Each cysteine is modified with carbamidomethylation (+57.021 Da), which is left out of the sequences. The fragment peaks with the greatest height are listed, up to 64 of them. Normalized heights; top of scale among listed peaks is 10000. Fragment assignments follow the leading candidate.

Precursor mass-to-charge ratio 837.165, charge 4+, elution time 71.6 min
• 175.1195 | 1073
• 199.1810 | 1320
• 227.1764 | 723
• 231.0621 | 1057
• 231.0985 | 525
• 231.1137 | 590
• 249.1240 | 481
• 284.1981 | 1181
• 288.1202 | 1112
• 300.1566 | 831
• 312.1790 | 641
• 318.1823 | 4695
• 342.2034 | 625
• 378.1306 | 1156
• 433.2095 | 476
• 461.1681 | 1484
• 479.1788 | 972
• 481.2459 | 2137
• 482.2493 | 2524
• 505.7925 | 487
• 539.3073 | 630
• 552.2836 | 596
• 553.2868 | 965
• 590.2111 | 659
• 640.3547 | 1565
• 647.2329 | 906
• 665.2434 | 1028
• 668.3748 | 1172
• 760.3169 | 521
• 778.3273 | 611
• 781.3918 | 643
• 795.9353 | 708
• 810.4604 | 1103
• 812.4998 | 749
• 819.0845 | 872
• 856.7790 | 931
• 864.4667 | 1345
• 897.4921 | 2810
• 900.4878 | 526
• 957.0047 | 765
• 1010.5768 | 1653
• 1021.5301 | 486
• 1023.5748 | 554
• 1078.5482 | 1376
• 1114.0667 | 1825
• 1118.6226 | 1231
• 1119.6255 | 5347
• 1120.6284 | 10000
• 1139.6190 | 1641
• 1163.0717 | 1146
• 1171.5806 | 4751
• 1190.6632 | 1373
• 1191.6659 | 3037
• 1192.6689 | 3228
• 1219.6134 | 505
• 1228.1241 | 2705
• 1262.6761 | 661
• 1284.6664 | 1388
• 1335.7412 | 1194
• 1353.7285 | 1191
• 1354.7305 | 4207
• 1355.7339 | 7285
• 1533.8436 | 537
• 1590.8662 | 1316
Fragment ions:
175.1195,y1 +R
312.1790,y2 +H
539.3073,y4 +NL
640.3547,y5 +T
810.4604,y6 +K[+42.0106]
897.4921,y7 +S
1010.5768,y8 +L
505.7925,y8 2+
1139.6190,y9 +E
1335.7412,y11 +PV
668.3748,y11 2+
1533.8436,y13 +PT
1590.8662,y14 +G
795.9353,y14 2+
864.4667,y15 2+ +H
957.0047,y17 2+ +NA
1021.5301,y18 2+ +E
1078.5482,y19 2+ +N
1114.0667,y20 2+ +A
1171.5806,y21 2+ +D
781.3918,y21 3+
1228.1241,y22 2+ +L
819.0845,y22 3+
1284.6664,y23 2+ +L
856.7790,y23 3+
231.0621,b2 +DD
378.1306,b3 +F
479.1788,b4 +T
665.2434,b6 +EG
778.3273,b7 +I
1163.0717,y21-NH3 2+
1219.6134,y22-NH3 2+
461.1681,b4-H2O
590.2111,b5-H2O
647.2329,b6-H2O
760.3169,b7-H2O
199.1810,internal-IL-CO
227.1764,internal-IL
231.0985,internal-TE
231.1137,internal-FT-H2O
249.1240,internal-FT
284.1981,internal-GIL
288.1202,internal-TEG
300.1566,internal-EGI
342.2034,internal-LLD
Best match: DDFTEGILLDANENAHGPTPVELSK[+42.0106]TNLHR
Confidence: 0.99
Mods: acetylation on K25; Calculated mass: 3344.6273 Da; Matched intensity: 50%; Bond coverage: 23 of 29; Protein match: Histidinol-phosphate aminotransferase (HIS5, P07172); Species: Saccharomyces cerevisiae; Neutral mass: 3344.631 Da

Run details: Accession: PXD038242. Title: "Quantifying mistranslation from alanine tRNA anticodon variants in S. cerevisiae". The biological source of the sample is Saccharomyces cerevisiae. For digestion, trypsin was used. Acquired on Orbitrap Eclipse with HCD.